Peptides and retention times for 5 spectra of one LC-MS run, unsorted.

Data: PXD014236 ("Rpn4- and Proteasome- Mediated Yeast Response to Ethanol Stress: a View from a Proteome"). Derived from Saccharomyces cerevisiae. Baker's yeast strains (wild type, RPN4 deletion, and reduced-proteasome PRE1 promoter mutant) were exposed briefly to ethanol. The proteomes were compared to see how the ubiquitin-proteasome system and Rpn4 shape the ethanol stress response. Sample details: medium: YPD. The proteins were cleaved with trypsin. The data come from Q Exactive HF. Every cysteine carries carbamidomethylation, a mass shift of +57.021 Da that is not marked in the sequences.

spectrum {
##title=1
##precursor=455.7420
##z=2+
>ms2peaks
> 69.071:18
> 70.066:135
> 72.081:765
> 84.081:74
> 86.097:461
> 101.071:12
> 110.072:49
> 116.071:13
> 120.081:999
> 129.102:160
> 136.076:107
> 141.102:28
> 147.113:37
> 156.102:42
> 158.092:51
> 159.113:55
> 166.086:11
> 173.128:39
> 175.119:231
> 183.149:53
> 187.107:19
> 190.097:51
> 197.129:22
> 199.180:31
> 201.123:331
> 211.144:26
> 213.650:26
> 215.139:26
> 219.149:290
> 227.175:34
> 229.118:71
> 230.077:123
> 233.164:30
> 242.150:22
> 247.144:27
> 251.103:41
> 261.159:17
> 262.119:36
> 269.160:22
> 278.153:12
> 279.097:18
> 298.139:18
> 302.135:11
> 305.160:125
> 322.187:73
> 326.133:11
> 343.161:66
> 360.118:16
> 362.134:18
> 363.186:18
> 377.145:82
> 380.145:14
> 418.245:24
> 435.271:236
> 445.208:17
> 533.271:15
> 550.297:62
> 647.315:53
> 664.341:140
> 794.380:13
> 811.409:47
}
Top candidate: VFNDIFR
Posterior probability: 99%
Interpreted peaks: 72.081 (imm V); 86.097 (imm L/I); 120.081 (imm F); 158.092 (y1-NH3); 175.119 (y1); 201.123 (int DI-CO); 219.149 (a2); 229.118 (int DI); 230.077 (int ND); 233.164 (int IF-CO); 247.144 (b2); 261.159 (int IF); 262.119 (int FN); 305.160 (y2-NH3); 322.187 (y2); 343.161 (int NDI); 377.145 (int FND); 418.245 (y3-NH3); 435.271 (y3); 533.271 (y4-NH3); 550.297 (y4); 647.315 (y5-NH3); 664.341 (y5); 794.380 (y6-NH3); 811.409 (y6)
Recorded at 63.7 min

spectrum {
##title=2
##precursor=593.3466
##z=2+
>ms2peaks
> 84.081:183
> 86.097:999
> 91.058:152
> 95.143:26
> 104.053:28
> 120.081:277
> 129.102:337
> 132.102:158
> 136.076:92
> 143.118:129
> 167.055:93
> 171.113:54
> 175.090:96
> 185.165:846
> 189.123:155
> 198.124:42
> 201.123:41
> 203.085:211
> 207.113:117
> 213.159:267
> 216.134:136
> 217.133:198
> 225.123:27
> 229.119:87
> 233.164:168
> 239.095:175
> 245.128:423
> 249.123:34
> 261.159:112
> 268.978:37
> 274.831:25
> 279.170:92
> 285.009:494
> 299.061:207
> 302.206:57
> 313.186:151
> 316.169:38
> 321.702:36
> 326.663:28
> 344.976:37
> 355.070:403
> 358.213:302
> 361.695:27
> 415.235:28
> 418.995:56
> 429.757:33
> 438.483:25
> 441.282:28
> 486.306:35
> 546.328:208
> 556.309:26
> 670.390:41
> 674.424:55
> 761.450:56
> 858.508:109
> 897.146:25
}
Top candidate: VLDPSKPFLGL
Posterior probability: 99%
Interpreted peaks: 84.081 (imm K-NH3); 86.097 (imm L/I); 120.081 (imm F); 132.102 (y1); 171.113 (y2-H2O); 185.165 (a2); 189.123 (y2); 213.159 (b2); 302.206 (y3); 313.186 (int PSK); 358.213 (int PFL); 415.235 (int PFLG); 429.757 (y8 2+); 486.306 (int KPFL); 546.328 (y5); 670.390 (int PSKPFL); 674.424 (y6); 761.450 (y7); 858.508 (y8)
Recorded at 93.6 min

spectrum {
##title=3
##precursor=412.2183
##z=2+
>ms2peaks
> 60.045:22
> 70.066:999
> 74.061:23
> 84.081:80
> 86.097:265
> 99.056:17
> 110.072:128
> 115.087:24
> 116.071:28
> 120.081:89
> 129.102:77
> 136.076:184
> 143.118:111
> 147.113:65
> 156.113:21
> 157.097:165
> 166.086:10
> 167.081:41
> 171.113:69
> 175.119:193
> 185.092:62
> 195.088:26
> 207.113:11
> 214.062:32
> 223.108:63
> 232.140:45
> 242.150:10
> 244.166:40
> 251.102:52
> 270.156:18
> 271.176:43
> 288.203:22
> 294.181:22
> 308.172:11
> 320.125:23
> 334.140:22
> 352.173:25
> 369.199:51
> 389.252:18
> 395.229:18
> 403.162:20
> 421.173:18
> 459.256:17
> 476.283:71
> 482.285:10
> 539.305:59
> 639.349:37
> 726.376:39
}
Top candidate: PSYSTIR
Posterior probability: 99%
Interpreted peaks: 60.045 (imm S); 70.066 (imm P); 74.061 (imm T); 86.097 (imm L/I); 136.076 (imm Y); 157.097 (a2); 167.081 (b2-H2O); 175.119 (y1); 185.092 (b2); 223.108 (int SY-CO); 251.102 (int SY); 271.176 (y2-NH3); 288.203 (y2); 389.252 (y3); 459.256 (y4-NH3); 476.283 (y4); 639.349 (y5); 726.376 (y6)
Recorded at 29.1 min

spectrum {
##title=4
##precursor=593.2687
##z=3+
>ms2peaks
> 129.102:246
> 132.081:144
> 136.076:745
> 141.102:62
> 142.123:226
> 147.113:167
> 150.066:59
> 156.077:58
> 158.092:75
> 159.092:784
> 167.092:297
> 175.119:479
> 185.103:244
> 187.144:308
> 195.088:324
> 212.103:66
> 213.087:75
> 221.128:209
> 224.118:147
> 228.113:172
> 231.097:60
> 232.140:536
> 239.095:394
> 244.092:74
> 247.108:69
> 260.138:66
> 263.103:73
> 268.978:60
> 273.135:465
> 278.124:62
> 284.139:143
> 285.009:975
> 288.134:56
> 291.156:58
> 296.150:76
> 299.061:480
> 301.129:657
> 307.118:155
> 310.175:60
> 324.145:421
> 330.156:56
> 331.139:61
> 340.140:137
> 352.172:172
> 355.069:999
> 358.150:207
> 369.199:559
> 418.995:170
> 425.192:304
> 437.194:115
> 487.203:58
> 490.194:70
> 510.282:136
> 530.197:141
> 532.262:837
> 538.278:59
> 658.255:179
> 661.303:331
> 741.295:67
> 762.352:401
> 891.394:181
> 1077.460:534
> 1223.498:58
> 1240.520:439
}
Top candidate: ITWHYGEETEYHGR
Posterior probability: 99%
Interpreted peaks: 136.076 (imm Y); 158.092 (y1-NH3); 159.092 (imm W); 167.092 (int HG-CO); 175.119 (y1); 185.103 (y3 2+); 187.144 (a2); 195.088 (int HG); 213.087 (int ET-H2O); 231.097 (int ET); 232.140 (y2); 260.138 (int TW-CO); 273.135 (int HY-CO); 288.134 (int TW); 296.150 (int WH-CO); 301.129 (int HY); 324.145 (int WH); 352.172 (y3-NH3); 358.150 (int HYG); 369.199 (y3); 425.192 (int TWH); 437.194 (y7-H2O 2+); 510.282 (a4); 532.262 (y4); 538.278 (b4); 661.303 (y5); 762.352 (y6); 891.394 (y7); 1077.460 (y9); 1223.498 (y10-NH3); 1240.520 (y10)
Recorded at 39.8 min

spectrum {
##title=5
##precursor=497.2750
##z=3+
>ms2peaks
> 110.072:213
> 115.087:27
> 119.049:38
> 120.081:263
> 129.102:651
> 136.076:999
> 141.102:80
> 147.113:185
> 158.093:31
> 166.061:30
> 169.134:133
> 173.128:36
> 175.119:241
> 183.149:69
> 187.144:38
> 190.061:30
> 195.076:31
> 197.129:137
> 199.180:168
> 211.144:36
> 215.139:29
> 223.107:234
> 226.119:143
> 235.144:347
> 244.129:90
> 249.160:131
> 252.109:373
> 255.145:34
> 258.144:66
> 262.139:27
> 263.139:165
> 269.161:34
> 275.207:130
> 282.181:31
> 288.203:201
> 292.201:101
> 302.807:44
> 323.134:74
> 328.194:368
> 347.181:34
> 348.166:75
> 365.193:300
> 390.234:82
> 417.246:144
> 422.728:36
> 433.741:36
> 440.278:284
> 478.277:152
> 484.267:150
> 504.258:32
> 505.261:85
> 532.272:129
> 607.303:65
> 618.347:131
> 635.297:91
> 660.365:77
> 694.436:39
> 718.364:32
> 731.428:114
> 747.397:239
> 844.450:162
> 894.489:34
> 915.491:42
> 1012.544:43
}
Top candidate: NHILPAPSKDEIR
Posterior probability: 99%
Interpreted peaks: 110.072 (imm H); 158.093 (y1-NH3); 175.119 (y1); 252.109 (b2); 282.181 (int LPA); 288.203 (y2); 347.181 (b3-H2O); 348.166 (b3-NH3); 365.193 (b3); 417.246 (y3); 422.728 (y7 2+); 478.277 (b4); 532.272 (y4); 660.365 (y5); 747.397 (y6); 844.450 (y7); 915.491 (y8); 1012.544 (y9)
Recorded at 34.6 min